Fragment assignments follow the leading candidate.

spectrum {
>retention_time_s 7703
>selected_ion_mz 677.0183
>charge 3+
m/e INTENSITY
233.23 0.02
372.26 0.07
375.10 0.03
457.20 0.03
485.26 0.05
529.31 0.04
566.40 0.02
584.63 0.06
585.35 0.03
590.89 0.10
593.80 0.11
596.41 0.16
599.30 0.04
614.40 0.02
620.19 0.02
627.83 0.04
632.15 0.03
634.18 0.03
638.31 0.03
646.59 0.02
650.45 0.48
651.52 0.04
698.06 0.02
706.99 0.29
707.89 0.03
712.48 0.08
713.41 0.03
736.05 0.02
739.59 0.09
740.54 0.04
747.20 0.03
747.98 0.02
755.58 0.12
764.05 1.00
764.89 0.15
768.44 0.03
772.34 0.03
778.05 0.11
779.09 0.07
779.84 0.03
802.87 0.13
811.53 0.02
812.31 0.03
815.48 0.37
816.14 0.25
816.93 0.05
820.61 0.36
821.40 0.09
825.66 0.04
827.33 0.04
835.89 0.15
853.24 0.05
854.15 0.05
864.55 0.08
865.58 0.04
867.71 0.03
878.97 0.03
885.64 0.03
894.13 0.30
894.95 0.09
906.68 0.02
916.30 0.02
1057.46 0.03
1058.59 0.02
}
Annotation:
768.44 → y6
1057.46 → y9
529.31 → y9^2
593.80 → y10^2
650.45 → y11^2
706.99 → y12^2
764.05 → y13^2
820.61 → y14^2
894.13 → y15^2
596.41 → y15^3
372.26 → b3-H2O
485.26 → b4-H2O
599.30 → b5-H2O
712.48 → b6-H2O
815.48 → a7
Matches:
* EIFLNILETSTSSFEHR[Label:13C(6)]	high
Modified residues: a heavy SILAC label on R17
Molecular formula: C84[13C]6H139N23O30
Theoretical neutral mass: 2028.0259 Da
Share of listed intensity explained: 57%
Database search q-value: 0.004
Measured neutral mass: 2028.033 Da

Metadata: The sample under study is from Homo sapiens. Recorded for this sample: strain: RPE-1; material: cell lysate; extract: GFP nanotrap immunoprecipitation; silac channels: GFP (light), GFP-SNX3 (medium), GFP-SNX12 (heavy). Proteins were proteolysed with trypsin. MS/MS on LTQ Orbitrap Velos, fragmentation by CID. Expect fragment mass errors of up to 0.5 m/z.